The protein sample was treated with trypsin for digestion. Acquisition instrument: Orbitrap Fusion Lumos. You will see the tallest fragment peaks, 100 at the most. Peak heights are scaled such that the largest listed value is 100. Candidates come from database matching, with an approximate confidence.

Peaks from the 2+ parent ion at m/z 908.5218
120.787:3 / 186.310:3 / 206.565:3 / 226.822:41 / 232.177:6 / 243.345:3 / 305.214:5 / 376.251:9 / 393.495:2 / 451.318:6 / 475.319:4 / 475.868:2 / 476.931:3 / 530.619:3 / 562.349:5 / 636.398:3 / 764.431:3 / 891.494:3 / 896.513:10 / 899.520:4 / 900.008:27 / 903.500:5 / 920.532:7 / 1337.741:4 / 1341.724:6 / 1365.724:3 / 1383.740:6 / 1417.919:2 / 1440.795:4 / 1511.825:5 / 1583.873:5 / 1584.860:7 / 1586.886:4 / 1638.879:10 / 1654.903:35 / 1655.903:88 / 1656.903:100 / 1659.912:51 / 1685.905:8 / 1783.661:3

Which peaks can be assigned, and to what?
precursor-NH3++	900.008
y5	896.513
b1	376.251
b6	920.532
y1	451.318
y9	1341.724
b3	562.349
b6-NH3	903.500
tag ion	305.214
y10	1440.795
b2	475.319
precursor-H2O++	899.520
b5	764.431
y3	636.398
b10	1365.724

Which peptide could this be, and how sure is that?
[+304.2071]-AVSMARPYNAK[+304.2071]
Certainty: very high

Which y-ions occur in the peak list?
y1, y3, y5, y9 and y10.

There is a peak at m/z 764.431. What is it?
The ion observed at m/z 764.431 is b5. It represents the first 5 residues (AVSMA), charge 1+.

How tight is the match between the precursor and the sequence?
Referenced to the computed m/z of 908.5234, the error is -1.7 ppm.

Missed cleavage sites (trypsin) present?
It has none.